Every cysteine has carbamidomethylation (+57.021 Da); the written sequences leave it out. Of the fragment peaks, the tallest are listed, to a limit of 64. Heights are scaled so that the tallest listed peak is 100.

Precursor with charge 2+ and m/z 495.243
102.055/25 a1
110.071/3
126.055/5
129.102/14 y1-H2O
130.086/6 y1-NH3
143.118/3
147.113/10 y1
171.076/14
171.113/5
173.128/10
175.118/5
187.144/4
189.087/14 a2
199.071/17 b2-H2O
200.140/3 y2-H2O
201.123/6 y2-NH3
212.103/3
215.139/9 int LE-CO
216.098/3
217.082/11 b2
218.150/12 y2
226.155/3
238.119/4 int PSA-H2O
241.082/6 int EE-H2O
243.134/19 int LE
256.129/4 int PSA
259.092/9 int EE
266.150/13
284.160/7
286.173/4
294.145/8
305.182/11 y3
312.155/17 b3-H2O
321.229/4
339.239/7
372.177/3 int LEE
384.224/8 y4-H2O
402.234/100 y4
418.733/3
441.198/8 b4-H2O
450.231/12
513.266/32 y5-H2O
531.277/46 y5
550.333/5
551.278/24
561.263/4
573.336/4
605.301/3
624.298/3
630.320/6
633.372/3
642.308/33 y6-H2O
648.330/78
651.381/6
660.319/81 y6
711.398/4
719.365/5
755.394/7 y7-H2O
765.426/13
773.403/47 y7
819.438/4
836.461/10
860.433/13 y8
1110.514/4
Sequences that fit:
  ESLEEPSAK | 0.99
Mods: none
Elemental formula: C41H68N10O18
Explained intensity: 66%
Neutral mass: 988.471 Da

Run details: Species sampled: Nicotiana benthamiana. Conditions of this sample: material: leaf nuclear fractions and isolated Cajal bodies; extract: fluorescence-activated sorted nuclei and particles, crosslink reversed; method: label-free, Orbitrap Exploris 480, top20 HCD; pooled peak list. Protein digestion was performed with trypsin. Processing: isotope clusters collapsed and converted to charge 1; other peaks left as measured.